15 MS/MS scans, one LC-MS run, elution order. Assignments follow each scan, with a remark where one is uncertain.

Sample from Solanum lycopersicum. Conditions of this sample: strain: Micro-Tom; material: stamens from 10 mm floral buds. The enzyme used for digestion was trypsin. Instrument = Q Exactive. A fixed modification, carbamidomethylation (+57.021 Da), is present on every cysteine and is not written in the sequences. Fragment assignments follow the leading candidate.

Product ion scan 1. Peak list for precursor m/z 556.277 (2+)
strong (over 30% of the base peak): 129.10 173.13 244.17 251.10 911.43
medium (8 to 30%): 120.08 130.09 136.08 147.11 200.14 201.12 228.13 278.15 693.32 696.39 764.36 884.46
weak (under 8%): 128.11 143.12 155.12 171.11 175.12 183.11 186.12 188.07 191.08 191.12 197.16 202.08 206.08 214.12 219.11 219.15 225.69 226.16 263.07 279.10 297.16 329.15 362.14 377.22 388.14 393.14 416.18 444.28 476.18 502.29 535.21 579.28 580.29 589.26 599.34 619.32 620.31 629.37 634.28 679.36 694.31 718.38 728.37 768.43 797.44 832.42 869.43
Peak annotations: 147.11 y1, 278.15 y2, 377.22 y3, 579.28 y5, 693.32 y6, 764.36 y7, 911.43 y8, 201.12 b2, 620.31 b6, 129.10 y1-H2O, 130.09 y1-NH3, 183.11 b2-H2O, 173.13 a2, 191.12 int FA-CO, 202.08 int NS, 219.11 int FA, 388.14 int ANSD, 416.18 int NSDV, 120.08 immonium F
Top hit: TVFANSDVMK
How sure: 99%
PTMs: none | Theoretical neutral mass: 1110.5379 Da | Share of listed intensity explained: 50% | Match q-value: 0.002

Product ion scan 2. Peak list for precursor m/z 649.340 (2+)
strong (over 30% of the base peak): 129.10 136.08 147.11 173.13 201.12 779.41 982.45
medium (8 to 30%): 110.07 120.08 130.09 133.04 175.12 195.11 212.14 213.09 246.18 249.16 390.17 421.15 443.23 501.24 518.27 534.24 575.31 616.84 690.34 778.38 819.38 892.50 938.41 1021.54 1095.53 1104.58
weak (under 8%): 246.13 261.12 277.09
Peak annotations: 147.11 y1, 246.18 y2, 779.41 y6, 892.50 y7, 1021.54 y8, 518.27 b4, 778.38 b6, 938.41 b7, 129.10 y1-H2O, 130.09 y1-NH3, 1104.58 y9-CH4SO, 212.14 b2-CH4SO, 501.24 b4-NH3, 616.84 prec-CH4SO 2+, 390.17 int M[Oxidation]EI, 421.15 int PYC, 534.24 int IPYC, 133.04 immonium C(cam), 136.08 immonium Y
Top hit: KM[Oxidation]EIPYCIVK at M+1
How sure: 99%
PTMs: oxidation on M2 | Theoretical neutral mass: 1295.6618 Da | Share of listed intensity explained: 63% | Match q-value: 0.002

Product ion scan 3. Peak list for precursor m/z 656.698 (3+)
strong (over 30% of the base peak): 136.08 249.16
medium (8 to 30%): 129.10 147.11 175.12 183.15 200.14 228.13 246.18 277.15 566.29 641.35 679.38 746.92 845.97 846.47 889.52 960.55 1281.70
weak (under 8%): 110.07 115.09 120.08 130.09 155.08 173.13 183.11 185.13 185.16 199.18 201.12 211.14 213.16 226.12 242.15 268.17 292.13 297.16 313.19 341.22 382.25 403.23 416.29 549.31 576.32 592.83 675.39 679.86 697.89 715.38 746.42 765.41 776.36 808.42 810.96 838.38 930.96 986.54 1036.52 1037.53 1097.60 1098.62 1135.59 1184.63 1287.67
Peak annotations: 147.11 y1, 246.18 y2, 416.29 y4, 576.32 y5, 675.39 y6, 889.52 y8, 960.55 y9, 549.31 y10 2+, 592.83 y11 2+, 1281.70 y12, 641.35 y12 2+, 697.89 y13 2+, 746.42 y14 2+, 845.97 y17 2+, 277.15 b2, 129.10 y1-H2O, 130.09 y1-NH3, 249.16 a2, 183.15 int PL-CO, 185.13 int LA, 185.16 int IV-CO, 211.14 int PL, 213.16 int IV, 226.12 int GAP, 242.15 int LAG, 297.16 int AGAP, 313.19 int LAGA, 110.07 immonium H, 136.08 immonium Y, 746.92 y14 2+ isotope, 846.47 y17 2+ isotope
Top hit: YLAGAPLPSHATIVCGLVK at M+1
How sure: 99%
PTMs: only the fixed ones | Theoretical neutral mass: 1966.0710 Da | Share of listed intensity explained: 70% | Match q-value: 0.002

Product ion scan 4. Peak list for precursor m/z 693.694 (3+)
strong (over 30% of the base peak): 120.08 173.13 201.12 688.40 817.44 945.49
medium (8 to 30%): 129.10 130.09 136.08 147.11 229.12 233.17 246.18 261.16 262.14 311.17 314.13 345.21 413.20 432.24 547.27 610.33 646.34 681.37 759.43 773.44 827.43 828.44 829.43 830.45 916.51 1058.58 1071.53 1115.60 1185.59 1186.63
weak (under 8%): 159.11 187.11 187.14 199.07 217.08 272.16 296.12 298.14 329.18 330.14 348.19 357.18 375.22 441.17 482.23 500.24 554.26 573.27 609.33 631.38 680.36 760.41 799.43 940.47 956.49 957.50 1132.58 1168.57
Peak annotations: 147.11 y1, 246.18 y2, 631.38 y6, 688.40 y7, 817.44 y8, 916.51 y9, 1132.58 y11, 261.16 b2, 348.19 b3, 129.10 y1-H2O, 130.09 y1-NH3, 799.43 y8-H2O, 957.50 y19-NH3 2+, 233.17 a2, 296.12 int PSE-H2O, 311.17 int NTI-H2O, 314.13 int PSE, 329.18 int NTI, 330.14 int GGNT, 413.20 int PSEV, 500.24 int PSEVS, 120.08 immonium F
Top hit: FLSPSEVSVDTVEGGNTIVK at M+1
How sure: 90%
PTMs: none | Theoretical neutral mass: 2077.0579 Da | Share of listed intensity explained: 36% | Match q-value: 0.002

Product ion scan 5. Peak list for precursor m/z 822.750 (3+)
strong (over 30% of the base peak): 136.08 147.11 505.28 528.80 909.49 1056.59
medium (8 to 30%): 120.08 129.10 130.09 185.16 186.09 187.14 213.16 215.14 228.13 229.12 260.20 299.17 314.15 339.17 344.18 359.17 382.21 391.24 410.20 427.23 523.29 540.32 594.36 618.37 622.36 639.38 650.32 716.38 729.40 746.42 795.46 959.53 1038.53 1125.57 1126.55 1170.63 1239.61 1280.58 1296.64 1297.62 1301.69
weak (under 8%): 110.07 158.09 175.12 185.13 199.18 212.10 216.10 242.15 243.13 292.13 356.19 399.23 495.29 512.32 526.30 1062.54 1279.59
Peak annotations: 147.11 y1, 260.20 y2, 391.24 y3, 505.28 y4, 618.37 y5, 746.42 y6, 909.49 y7, 1038.53 y8, 1125.57 y9, 1239.61 y10, 1296.64 y11, 242.15 b3, 356.19 b4, 427.23 b5, 540.32 b6, 639.38 b7, 129.10 y1-H2O, 130.09 y1-NH3, 729.40 y6-NH3, 1279.59 y11-NH3, 339.17 b4-NH3, 410.20 b5-NH3, 523.29 b6-NH3, 622.36 b7-NH3, 399.23 a5, 512.32 a6, 158.09 int NA-CO, 185.13 int AL, 185.16 int LV-CO, 186.09 int NA, 213.16 int LV, 216.10 int SQ, 228.13 int IN, 229.12 int ID, 292.13 int YQ, 299.17 int INA, 359.17 int INM, 136.08 immonium Y
Top hit: AGINALVIDSSQGNSEYQINMIK at M+1
How sure: 98%
PTMs: none | Theoretical neutral mass: 2464.2268 Da | Share of listed intensity explained: 58% | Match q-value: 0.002

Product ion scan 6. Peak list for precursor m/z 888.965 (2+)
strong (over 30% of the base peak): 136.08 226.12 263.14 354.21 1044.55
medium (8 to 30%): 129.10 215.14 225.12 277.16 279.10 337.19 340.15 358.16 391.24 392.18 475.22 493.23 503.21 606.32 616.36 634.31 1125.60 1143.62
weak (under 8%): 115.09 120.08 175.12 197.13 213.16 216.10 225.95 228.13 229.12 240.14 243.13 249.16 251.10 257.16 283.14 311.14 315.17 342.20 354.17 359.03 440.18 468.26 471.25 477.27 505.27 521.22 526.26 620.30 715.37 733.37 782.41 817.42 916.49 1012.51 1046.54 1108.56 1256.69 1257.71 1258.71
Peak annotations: 263.14 y2, 391.24 y3, 817.42 y7, 916.49 y8, 1044.55 y10, 1143.62 y11, 1256.69 y12, 243.13 b2, 358.16 b3, 521.22 b4, 634.31 b5, 733.37 b6, 1125.60 y11-H2O, 225.12 b2-H2O, 340.15 b3-H2O, 503.21 b4-H2O, 715.37 b6-H2O, 215.14 a2, 493.23 a4, 606.32 a5, 213.16 int LV, 226.12 int PQ, 228.13 int VGA, 229.12 int LD, 249.16 int YL-CO, 251.10 int DY-CO, 257.16 int QK, 277.16 int YL, 279.10 int DY, 315.17 int GAVS, 354.21 int PQK, 392.18 int LDY, 468.26 int NPQK, 120.08 immonium F, 136.08 immonium Y
Top hit: ELDYLVGAVSNPQKPF
How sure: 99%
PTMs: none | Theoretical neutral mass: 1775.9094 Da | Share of listed intensity explained: 78% | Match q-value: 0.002

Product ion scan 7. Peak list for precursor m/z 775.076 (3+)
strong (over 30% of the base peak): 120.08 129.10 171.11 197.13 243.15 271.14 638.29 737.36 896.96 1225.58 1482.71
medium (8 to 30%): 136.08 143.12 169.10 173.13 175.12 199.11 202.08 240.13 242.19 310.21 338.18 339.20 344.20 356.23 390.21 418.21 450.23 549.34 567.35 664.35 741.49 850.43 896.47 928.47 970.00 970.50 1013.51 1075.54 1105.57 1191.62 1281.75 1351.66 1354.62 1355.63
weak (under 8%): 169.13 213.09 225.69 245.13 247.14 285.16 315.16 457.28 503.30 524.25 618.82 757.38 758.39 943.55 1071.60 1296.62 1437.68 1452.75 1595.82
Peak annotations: 175.12 y1, 338.18 y2, 524.25 y4, 638.29 y5, 737.36 y6, 850.43 y7, 1013.51 y8, 1225.58 y10, 1354.62 y11, 1482.71 y12, 1595.82 y13, 896.47 y15 2+, 970.00 y16 2+, 171.11 b2, 285.16 b4, 143.12 a2, 169.13 int PV-CO, 197.13 int PV, 213.09 int PD, 242.19 int IK, 245.13 int FP, 247.14 int VF, 271.14 int VNG, 310.21 int PVI, 344.20 int VFP, 457.28 int FPVI, 567.35 int PVIKE, 120.08 immonium F, 136.08 immonium Y, 970.50 y16 2+ isotope, 1355.63 y11 isotope
Top hit: IGGGVFPVIKEPDYLVNGEYR at M+1
How sure: 99%
PTMs: none | Theoretical neutral mass: 2321.2056 Da | Share of listed intensity explained: 60% | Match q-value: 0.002

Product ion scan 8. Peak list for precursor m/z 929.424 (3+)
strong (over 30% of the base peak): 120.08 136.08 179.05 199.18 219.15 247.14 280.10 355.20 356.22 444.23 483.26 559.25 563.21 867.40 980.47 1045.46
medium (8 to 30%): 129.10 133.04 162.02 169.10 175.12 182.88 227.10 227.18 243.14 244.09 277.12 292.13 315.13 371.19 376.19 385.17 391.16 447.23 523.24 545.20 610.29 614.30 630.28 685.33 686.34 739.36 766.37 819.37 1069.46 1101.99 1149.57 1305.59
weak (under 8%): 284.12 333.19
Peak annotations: 179.05 y1, 280.10 y2, 563.21 y5, 819.37 y7, 1045.46 y9, 523.24 y9 2+, 247.14 b2, 376.19 b3, 447.23 b4, 610.29 b5, 867.40 b7, 980.47 b8, 545.20 y5-H2O, 219.15 a2, 169.10 int PA, 227.10 int PE, 243.14 int EL, 244.09 int QD, 277.12 int FE, 284.12 int PDA, 292.13 int YQ, 315.13 int QDA, 355.20 int PEK, 371.19 int QEL, 385.17 int PDAT, 391.16 int FQD, 444.23 int PAFQ, 483.26 int PEKQ, 559.25 int PAFQD, 630.28 int PAFQDA, 120.08 immonium F, 133.04 immonium C(cam), 136.08 immonium Y
Top hit: VFEAYQELPAFQDAMPEKQPDATC at M+1
How sure: 90%
PTMs: only the fixed ones | Theoretical neutral mass: 2784.2411 Da | Share of listed intensity explained: 78% | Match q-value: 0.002

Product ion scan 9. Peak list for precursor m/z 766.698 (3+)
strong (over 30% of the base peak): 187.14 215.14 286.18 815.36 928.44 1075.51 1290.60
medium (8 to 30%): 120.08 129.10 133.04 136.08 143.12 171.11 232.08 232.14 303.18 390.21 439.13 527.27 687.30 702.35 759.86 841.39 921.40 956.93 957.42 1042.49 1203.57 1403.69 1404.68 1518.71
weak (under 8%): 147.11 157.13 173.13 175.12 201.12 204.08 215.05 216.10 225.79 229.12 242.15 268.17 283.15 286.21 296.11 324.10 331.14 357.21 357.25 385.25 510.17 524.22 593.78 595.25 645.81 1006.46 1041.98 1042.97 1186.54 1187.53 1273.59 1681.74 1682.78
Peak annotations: 175.12 y1, 232.14 y2, 303.18 y3, 390.21 y4, 527.27 y5, 687.30 y6, 815.36 y7, 928.44 y8, 1075.51 y9, 1203.57 y10, 1290.60 y11, 645.81 y11 2+, 1403.69 y12, 702.35 y12 2+, 1518.71 y13, 759.86 y13 2+, 841.39 y14 2+, 921.40 y15 2+, 956.93 y16 2+, 1006.46 y17 2+, 1041.98 y18 2+, 215.14 b2, 286.18 b3, 385.25 b4, 1186.54 y10-NH3, 593.78 y10-NH3 2+, 1273.59 y11-NH3, 268.17 b3-H2O, 187.14 a2, 357.25 a4, 143.12 int AV-CO, 171.11 int AV, 173.13 int LS-CO, 201.12 int LS, 204.08 int AC-CO, 216.10 int SQ, 229.12 int DL, 232.08 int AC, 242.15 int IQ, 296.11 int CY-CO, 324.10 int CY, 331.14 int VAC, 439.13 int CYD, 510.17 int ACYD, 120.08 immonium F, 133.04 immonium C(cam), 136.08 immonium Y, 1042.49 y18 2+ isotope, 1404.68 y12 isotope
Top hit: TLAVACYDLSQFIQCHSAGR at M+1
How sure: 99%
PTMs: only the fixed ones | Theoretical neutral mass: 2296.0729 Da | Share of listed intensity explained: 91% | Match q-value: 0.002

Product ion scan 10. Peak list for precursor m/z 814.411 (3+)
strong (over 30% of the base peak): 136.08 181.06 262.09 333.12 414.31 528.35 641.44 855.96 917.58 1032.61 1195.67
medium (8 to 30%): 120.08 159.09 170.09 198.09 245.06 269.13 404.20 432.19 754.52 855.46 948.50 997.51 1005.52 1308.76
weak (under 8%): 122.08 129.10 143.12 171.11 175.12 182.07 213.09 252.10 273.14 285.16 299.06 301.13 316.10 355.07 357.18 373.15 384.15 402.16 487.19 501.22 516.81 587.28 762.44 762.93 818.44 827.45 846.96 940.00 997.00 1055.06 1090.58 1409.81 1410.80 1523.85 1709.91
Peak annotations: 414.31 y3, 528.35 y4, 641.44 y5, 754.52 y6, 917.58 y7, 1032.61 y8, 516.81 y8 2+, 1195.67 y9, 1308.76 y10, 1409.81 y11, 1523.85 y12, 762.44 y12 2+, 1709.91 y14, 855.46 y14 2+, 948.50 y15 2+, 1005.52 y16 2+, 1055.06 y17 2+, 1090.58 y18 2+, 262.09 b2, 333.12 b3, 432.19 b4, 129.10 y1-H2O, 818.44 y13-NH3 2+, 997.00 y16-NH3 2+, 198.09 b2-CH4SO, 245.06 b2-NH3, 269.13 b3-CH4SO, 316.10 b3-NH3, 404.20 a4, 143.12 int AV-CO, 171.11 int AV, 273.14 int NW-CO, 285.16 int AVN, 301.13 int NW, 373.15 int WGE, 402.16 int GENT, 487.19 int NWGE, 136.08 immonium Y, 159.09 immonium W, 855.96 y14 2+ isotope, 1410.80 y11 isotope
Top hit: NM[Oxidation]AVNWGENTLYDYLLNPK[Trimethyl]K
How sure: 85%
PTMs: oxidation on M2 and trimethylation on K19 | Theoretical neutral mass: 2440.2097 Da | Share of listed intensity explained: 81%

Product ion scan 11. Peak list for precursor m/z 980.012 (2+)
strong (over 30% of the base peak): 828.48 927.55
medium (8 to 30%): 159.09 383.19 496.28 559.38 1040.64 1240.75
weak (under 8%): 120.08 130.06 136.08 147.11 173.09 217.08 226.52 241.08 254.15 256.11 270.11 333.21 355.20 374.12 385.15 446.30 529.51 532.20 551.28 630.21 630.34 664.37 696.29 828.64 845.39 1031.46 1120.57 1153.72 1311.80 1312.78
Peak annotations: 147.11 y1, 333.21 y3, 446.30 y4, 559.38 y5, 828.48 y8, 927.55 y9, 1040.64 y10, 1153.72 y11, 1240.75 y12, 1311.80 y13, 532.20 b4, 1031.46 b9, 256.11 b2-H2O, 385.15 b3-H2O, 217.08 int SE, 254.15 int VPG, 270.11 int PGD, 383.19 int PGDL, 496.28 int PGDLI, 159.09 immonium W
Top hit: WSEEDASLLVPGDLISVK at M+1
How sure: 99%
PTMs: none | Theoretical neutral mass: 1957.0044 Da | Share of listed intensity explained: 80% | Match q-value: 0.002

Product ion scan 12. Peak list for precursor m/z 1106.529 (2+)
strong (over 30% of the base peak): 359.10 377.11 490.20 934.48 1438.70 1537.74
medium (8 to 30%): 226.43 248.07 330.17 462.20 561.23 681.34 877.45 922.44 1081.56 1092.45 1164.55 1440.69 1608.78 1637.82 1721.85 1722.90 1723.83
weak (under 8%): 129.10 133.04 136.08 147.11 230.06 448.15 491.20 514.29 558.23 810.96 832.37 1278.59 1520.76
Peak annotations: 147.11 y1, 922.44 y7, 1164.55 y9, 1440.69 y11, 1537.74 y12, 1608.78 y13, 1721.85 y14, 248.07 b2, 377.11 b3, 490.20 b4, 129.10 y1-H2O, 230.06 b2-H2O, 359.10 b3-H2O, 133.04 a1, 462.20 a4, 330.17 int SEI, 136.08 immonium Y
Top hit: CSEILAPYLNQSEMEWLK at M+1
How sure: 99%
PTMs: only the fixed ones | Theoretical neutral mass: 2210.0388 Da | Share of listed intensity explained: 61% | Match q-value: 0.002

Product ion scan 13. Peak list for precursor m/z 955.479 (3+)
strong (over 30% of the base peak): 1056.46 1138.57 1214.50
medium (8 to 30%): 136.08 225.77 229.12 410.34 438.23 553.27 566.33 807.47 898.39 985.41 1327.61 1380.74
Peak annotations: 438.23 y4, 553.27 y5, 898.39 y8, 985.41 y9, 1056.46 y10, 1214.50 y12, 1327.61 y13, 566.33 b5, 807.47 b7, 1138.57 b10, 229.12 int LD
Top hit: NPLLQQLDSELNGLLSAASSEEDFSGK at M+2
How sure: 80%
Runners-up: NPLLQQLDSELN[Deamidated]GLLSAASSEEDFSGK at M+1 (confidence 10%)

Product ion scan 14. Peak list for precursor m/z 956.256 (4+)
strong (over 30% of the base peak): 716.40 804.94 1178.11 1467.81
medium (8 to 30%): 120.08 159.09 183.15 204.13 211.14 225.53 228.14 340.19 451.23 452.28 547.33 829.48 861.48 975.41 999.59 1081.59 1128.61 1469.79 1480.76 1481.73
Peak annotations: 716.40 y6, 829.48 y7, 999.59 y9, 1128.61 y10, 1467.81 y13, 452.28 b8 2+, 804.94 b15 2+, 861.48 b16 2+, 183.15 int PL-CO, 211.14 int PL, 228.14 int QV, 340.19 int EPL, 159.09 immonium W
Top hit: RIVGLHQVTSITSTDITDTWEPLEEGLLPLETTR at M+1
How sure: 60%

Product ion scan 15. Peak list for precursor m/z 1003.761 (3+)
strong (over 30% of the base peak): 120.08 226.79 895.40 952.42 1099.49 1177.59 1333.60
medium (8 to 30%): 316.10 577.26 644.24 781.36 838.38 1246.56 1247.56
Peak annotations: 577.26 y7, 781.36 y9, 838.38 y10, 895.40 y11, 952.42 y12, 1099.49 y13, 1246.56 y14, 1333.60 y15, 644.24 b14 2+, 316.10 b3-H2O, 120.08 immonium F, 1247.56 y14 isotope
Top hit: EGM[Oxidation]GGGGGGHDPFDIFQSFFGGGGFGGGGSSR at M+1
How sure: 90%
PTMs: oxidation on M3 | Theoretical neutral mass: 3007.2580 Da | Share of listed intensity explained: 78% | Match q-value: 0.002